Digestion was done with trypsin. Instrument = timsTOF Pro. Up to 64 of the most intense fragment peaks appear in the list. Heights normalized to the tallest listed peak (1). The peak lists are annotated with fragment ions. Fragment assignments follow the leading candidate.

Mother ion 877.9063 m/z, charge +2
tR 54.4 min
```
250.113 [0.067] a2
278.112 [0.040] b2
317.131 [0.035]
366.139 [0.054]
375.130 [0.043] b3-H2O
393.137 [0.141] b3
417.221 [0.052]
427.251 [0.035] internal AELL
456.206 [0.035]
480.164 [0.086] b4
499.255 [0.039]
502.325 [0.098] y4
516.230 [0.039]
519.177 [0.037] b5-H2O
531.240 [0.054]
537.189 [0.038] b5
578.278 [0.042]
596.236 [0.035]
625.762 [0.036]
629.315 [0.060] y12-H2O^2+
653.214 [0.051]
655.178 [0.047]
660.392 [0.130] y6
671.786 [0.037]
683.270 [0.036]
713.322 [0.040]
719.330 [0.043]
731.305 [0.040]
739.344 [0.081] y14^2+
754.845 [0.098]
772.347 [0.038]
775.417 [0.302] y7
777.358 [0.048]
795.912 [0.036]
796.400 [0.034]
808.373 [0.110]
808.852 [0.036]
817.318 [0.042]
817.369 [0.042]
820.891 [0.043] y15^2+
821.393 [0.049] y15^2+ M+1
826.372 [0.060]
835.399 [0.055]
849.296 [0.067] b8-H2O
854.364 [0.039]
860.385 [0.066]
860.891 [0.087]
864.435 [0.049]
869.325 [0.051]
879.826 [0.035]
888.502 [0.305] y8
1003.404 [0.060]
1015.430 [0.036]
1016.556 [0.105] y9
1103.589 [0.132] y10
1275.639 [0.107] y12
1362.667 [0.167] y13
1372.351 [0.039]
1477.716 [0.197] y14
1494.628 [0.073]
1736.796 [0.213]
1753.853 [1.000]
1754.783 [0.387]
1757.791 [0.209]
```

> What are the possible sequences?
NYDSGDSQLDSAELLK
Conf.: very high, 99%
Could also be: -

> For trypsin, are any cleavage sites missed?
Zero missed sites.

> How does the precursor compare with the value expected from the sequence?
The expected m/z is 877.9076, making the error -1.5 ppm.

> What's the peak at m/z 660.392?
Ion: y6. m/z: 660.392. Corresponds to the last 6 residues (SAELLK), charge 1+.

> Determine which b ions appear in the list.
b2, b3, b4 and b5.